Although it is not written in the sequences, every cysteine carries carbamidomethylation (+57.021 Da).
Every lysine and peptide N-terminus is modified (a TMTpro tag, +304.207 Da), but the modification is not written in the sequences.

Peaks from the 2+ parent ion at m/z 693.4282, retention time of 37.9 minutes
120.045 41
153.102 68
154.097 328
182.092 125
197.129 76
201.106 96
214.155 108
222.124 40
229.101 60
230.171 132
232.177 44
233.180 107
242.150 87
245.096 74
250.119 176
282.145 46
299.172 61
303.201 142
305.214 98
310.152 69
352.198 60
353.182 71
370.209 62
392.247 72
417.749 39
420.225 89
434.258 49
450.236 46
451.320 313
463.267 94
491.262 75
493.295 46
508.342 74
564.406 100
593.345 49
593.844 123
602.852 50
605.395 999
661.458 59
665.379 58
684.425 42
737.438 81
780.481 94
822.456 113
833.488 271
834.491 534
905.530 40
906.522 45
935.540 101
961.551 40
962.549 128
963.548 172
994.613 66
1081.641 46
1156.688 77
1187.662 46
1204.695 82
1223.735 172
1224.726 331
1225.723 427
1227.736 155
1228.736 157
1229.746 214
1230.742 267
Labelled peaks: 451.320 y1 +K | 564.406 y2 +I | 780.481 y4 +SE | 994.613 y6 +TI | 392.247 b1 +S | 493.295 b2 +T | 822.456 b5 +ISE | 935.540 b6 +I | 684.425 precursor-H2O^2 | 305.214 whole tag
Candidates, best first: {"STISEIK": 0.90}
Modifications: only the fixed ones
Molecular formula: C49[13C]14H110N10[15N]4O19
Theoretical neutral mass: 1384.8423 Da
Error: -0.3 ppm
Bonds covered: 5 of 6
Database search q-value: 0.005
Source protein: Golgi apparatus protein 1 (Glg1, Q61543)
Residues: 178-184
Taxon: Mus musculus
Measured neutral mass: 1384.842 Da
Order not shown by the fragments: S4-E5

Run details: Organism of origin: Mus musculus. Experimental condition: extract: streptavidin-enriched biotinylated proteins; fraction: fraction 6. Cleavage enzyme: trypsin. Fragmented using HCD.